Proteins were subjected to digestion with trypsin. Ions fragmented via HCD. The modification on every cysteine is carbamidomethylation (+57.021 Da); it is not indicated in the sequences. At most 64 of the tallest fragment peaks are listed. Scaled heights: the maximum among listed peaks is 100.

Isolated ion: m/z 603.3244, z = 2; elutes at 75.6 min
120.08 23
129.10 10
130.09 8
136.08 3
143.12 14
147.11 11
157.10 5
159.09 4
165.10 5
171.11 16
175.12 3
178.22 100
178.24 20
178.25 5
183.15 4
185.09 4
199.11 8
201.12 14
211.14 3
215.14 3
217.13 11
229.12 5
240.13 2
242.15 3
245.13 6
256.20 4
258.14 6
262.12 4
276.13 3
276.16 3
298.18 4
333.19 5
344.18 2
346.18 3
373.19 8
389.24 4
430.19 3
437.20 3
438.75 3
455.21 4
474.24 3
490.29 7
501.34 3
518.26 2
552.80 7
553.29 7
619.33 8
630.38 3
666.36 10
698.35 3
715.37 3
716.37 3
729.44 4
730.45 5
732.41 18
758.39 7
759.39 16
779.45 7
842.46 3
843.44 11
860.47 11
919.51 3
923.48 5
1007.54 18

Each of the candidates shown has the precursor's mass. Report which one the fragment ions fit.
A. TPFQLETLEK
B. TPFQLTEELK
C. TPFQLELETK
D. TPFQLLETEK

Option A, TPFQLETLEK. Count of matched b and y ions: 13 for A, 10 for B, 11 for C and 10 for D.

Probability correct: 99%
Peak labels: 120.08 [imm(F)], 129.10 [y1-H2O], 130.09 [y1-NH3], 147.11 [y1], 171.11 [a2], 199.11 [b2], 258.14 [y2-H2O], 276.16 [y2], 344.18 [int LET], 346.18 [b3], 373.19 [int PFQ], 389.24 [y3], 474.24 [b4], 490.29 [y4], 518.26 [int FQLE], 552.80 [y9++], 619.33 [y5], 698.35 [b6-H2O], 716.37 [b6], 732.41 [y6], 842.46 [y7-H2O], 843.44 [y7-NH3], 860.47 [y7], 1007.54 [y8]